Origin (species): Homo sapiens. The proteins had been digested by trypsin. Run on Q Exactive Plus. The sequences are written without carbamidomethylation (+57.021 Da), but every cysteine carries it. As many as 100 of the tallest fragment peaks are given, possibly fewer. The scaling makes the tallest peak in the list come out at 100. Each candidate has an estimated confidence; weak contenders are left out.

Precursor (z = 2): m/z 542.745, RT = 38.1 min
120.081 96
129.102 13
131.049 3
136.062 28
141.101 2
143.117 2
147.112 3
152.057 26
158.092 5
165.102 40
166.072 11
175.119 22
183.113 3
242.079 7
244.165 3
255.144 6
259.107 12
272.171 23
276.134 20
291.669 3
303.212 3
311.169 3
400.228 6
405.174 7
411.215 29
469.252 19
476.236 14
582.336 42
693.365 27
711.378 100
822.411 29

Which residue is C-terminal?
R = arginine.

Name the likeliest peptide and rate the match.
FQELS[Phospho]QPR [99%]

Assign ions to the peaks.
- 711.378: y(6)-H3PO4
- 120.081: F immonium
- 582.336: y(5)-H3PO4
- 272.171: y(2)
- 175.119: y(1)
- 276.134: b(2)
- 469.252: y(4)-H3PO4
- 259.107: b(2)-NH3
- 405.174: b(3)
- 400.228: y(3)
- 255.144: y(2)-NH3
- 158.092: y(1)-NH3
- 291.669: y(5)-H3PO4^2

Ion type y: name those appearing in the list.
y1, y2 and y3.

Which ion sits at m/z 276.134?
The peak at m/z 276.134 belongs to b(2), i.e. the first 2 residues (FQ), charge 1+.